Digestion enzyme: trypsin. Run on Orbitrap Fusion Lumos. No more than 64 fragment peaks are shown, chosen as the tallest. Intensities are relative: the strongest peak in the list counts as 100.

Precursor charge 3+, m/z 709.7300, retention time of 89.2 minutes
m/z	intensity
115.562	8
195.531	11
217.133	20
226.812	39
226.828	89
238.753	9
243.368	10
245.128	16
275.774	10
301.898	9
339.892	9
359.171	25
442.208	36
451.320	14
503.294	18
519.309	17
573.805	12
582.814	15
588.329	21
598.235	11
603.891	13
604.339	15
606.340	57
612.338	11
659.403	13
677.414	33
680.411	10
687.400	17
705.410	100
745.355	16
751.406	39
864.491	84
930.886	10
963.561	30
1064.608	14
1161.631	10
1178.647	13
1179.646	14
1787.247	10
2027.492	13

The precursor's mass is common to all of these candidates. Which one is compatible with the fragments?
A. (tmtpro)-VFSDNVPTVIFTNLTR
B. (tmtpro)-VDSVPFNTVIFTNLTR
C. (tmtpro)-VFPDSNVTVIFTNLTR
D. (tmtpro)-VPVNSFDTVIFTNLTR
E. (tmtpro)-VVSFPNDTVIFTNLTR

Answer: B
Ion matches (b and y): 6 for A, 10 for B, 6 for C, 7 for D and 7 for E.

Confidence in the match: 0.99
Interpreted peaks:
int. PF-CO 217.133
int. PF 245.128
int. PFN 359.171
y4 503.294
b2 519.309
b3-H2O 588.329
y5 604.339
b3 606.340
a4 677.414
b4-H2O 687.400
b4 705.410
y6 751.406
y7 864.491
y8 963.561
y9 1064.608
y10-NH3 1161.631
y10 1178.647
y10 13C 1179.646